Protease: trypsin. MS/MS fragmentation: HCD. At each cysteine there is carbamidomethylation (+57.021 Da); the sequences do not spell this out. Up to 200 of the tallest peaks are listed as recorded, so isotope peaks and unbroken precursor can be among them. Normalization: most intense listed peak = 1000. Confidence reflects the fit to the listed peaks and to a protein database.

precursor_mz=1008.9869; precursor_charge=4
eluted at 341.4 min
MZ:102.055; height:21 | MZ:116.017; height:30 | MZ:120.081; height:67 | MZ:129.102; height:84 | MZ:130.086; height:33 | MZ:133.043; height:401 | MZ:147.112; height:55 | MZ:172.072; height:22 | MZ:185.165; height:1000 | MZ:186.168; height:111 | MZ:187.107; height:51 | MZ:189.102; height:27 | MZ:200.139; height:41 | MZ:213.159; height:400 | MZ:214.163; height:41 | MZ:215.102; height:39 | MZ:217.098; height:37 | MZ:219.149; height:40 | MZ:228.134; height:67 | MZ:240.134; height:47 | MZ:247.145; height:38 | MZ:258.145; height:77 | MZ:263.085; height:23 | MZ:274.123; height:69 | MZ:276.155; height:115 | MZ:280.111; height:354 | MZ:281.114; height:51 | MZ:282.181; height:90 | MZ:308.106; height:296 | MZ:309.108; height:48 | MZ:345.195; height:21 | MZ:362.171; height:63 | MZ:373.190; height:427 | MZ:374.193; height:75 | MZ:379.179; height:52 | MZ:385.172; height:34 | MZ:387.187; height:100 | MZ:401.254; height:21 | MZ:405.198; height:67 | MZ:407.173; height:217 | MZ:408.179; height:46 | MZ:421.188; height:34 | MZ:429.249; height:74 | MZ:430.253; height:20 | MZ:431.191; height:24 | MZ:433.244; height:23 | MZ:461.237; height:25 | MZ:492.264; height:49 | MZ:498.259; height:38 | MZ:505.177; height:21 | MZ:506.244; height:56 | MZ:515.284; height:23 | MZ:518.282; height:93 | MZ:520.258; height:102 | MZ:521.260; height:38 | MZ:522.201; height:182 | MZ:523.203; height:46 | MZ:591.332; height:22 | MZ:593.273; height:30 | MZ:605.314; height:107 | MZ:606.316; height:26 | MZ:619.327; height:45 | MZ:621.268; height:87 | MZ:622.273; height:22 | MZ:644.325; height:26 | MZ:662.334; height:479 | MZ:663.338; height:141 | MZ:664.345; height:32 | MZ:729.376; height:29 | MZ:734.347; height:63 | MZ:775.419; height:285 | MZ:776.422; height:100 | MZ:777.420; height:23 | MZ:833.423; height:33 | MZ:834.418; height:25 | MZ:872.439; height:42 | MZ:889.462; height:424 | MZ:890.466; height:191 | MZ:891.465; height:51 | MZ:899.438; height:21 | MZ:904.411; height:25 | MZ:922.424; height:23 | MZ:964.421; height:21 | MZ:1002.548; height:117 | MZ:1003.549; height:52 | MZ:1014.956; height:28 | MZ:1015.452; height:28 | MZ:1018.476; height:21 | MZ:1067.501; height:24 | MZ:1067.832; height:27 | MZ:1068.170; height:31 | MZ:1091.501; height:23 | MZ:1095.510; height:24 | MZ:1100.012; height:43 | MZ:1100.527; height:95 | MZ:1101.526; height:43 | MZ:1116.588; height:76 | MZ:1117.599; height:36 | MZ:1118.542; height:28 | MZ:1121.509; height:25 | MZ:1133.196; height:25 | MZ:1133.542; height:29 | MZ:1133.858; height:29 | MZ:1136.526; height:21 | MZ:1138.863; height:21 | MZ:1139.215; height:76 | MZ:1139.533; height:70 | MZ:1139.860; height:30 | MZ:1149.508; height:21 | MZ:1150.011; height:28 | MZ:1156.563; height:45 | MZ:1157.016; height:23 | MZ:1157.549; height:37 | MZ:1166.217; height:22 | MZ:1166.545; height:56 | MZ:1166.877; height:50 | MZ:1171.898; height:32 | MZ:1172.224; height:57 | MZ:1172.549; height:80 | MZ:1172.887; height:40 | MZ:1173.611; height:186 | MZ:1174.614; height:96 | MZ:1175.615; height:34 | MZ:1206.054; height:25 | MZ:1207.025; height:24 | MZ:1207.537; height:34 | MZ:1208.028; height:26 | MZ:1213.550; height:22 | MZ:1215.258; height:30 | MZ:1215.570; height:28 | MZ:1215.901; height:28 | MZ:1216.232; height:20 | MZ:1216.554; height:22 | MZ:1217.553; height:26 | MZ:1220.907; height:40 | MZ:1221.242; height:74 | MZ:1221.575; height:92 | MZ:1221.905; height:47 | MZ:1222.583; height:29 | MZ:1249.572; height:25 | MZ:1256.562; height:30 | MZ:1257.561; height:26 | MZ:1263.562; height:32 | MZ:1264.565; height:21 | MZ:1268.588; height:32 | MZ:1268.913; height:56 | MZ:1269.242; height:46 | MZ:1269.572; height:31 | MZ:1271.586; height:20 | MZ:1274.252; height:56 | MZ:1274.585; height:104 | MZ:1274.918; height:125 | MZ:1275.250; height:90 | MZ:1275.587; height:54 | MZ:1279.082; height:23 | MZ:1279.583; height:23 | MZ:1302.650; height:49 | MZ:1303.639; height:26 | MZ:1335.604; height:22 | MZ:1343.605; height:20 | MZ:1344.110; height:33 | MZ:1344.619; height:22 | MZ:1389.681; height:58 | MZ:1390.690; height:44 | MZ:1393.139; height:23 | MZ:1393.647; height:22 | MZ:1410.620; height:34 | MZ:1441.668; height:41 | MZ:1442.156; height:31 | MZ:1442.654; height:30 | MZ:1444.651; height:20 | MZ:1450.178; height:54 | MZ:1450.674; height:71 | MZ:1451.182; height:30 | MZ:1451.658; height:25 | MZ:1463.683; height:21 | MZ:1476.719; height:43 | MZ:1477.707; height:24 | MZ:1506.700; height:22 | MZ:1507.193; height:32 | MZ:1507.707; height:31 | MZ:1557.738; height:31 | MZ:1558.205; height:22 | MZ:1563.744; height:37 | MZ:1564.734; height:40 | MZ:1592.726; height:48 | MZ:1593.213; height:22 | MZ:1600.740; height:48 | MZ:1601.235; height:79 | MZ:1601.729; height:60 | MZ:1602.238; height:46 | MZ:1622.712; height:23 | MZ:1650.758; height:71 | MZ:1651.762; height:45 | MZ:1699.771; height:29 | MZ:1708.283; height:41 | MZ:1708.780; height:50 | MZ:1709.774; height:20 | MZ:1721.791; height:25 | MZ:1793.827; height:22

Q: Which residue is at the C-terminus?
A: K, lysine.

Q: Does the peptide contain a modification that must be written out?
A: No.

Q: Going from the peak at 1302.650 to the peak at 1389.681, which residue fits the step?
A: The interval measures 87.031 and matches serine (S), residue mass 87.032.

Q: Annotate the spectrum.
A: 147.112 y1 +K | 276.155 y2 +E | 405.198 y3 +E | 518.282 y4 +L | 605.314 y5 +S | 662.334 y6 +G | 775.419 y7 +L | 889.462 y8 +N | 1002.548 y9 +L | 1116.588 y10 +N | 1173.611 y11 +G | 1302.650 y12 +E | 1389.681 y13 +S | 1563.744 y15 +SS | 1650.758 y16 +S | 1100.012 y21²⁺ | 1157.549 y22²⁺ +D | 1343.605 y25²⁺ +EDK | 1393.139 y26²⁺ +V | 1450.178 y27²⁺ +N | 1506.700 y28²⁺ +L | 1600.740 y30²⁺ +ST | 1067.501 y30³⁺ | 1100.527 y31³⁺ +V | 1138.863 y32³⁺ +D | 1171.898 y33³⁺ +V | 1220.907 y34³⁺ +F | 1274.252 y35³⁺ +C | 213.159 b2 +VI | 373.190 b3 +C | 520.258 b4 +F | 619.327 b5 +V | 734.347 b6 +D | 833.423 b7 +V | 1476.719 b13 | 1156.563 b20²⁺ | 129.102 y1-H2O | 130.086 y1-NH3 | 258.145 y2-H2O | 387.187 y3-H2O | 644.325 y6-H2O | 872.439 y8-NH3 | 1091.501 y21-NH3²⁺ | 1441.668 y27-NH3²⁺ | 185.165 a2 | 345.195 a3 | 492.264 a4 | 591.332 a5 | 172.072 int GN | 187.107 int VS | 200.139 int LN-CO | 215.102 int VD | 219.149 int FV-CO | 228.134 int LN | 247.145 int FV | 274.123 int IC | 280.111 int CF-CO | 308.106 int CF | 362.171 int FVD | 407.173 int CFV | 421.188 int ICF | 461.237 int FVDV | 522.201 int CFVD | 102.055 imm. E | 120.081 imm. F | 133.043 imm. C(cam) | 186.168 a2 iso1 | 214.163 b2 iso1 | 281.114 int CF-CO iso1 | 309.108 int CF iso1 | 374.193 b3 iso1 | 408.179 int CFV iso1 | 521.260 b4 iso1 | 523.203 int CFVD iso1 | 606.316 y5 iso1 | 663.338 y6 iso1 | 664.345 y6 iso2 | 776.422 y7 iso1 | 777.420 y7 iso2 | 890.466 y8 iso1 | 891.465 y8 iso2 | 1003.549 y9 iso1 | 1067.832 y30³⁺ iso1 | 1068.170 y30³⁺ iso2 | 1117.599 y10 iso1 | 1172.224 y33³⁺ iso1 | 1172.549 y33³⁺ iso2 | 1172.887 y33³⁺ iso3 | 1174.614 y11 iso1 | 1175.615 y11 iso2 | 1221.242 y34³⁺ iso1 | 1221.575 y34³⁺ iso2 | 1221.905 y34³⁺ iso3 | 1274.585 y35³⁺ iso1 | 1274.918 y35³⁺ iso2 | 1275.250 y35³⁺ iso3 | 1344.110 y25²⁺ iso1 | 1344.619 y25²⁺ iso2 | 1390.690 y13 iso1 | 1393.647 y26²⁺ iso1 | 1450.674 y27²⁺ iso1 | 1451.182 y27²⁺ iso2 | 1507.193 y28²⁺ iso1 | 1507.707 y28²⁺ iso2 | 1564.734 y15 iso1 | 1601.235 y30²⁺ iso1 | 1601.729 y30²⁺ iso2 | 1602.238 y30²⁺ iso3 | 1651.762 y16 iso1

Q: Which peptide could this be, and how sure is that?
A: VICFVDVSTLNVEDKDYKDAASSSSEGNLNLGSLEEK (confidence 99%)

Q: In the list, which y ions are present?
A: y1, y2, y3, y4, y5, y6, y7, y8, y9, y10, y11, y12, y13, y15, y16, y21, y22, y25, y26, y27, y28, y30, y31, y32, y33, y34 and y35.

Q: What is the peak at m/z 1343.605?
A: The ion y25²⁺ gives the peak at m/z 1343.605; it corresponds to the last 25 residues (EDKDYKDAASSSSEGNLNLGSLEEK), charge 2+.

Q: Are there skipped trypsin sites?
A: The peptide has 2, after K15 and K18.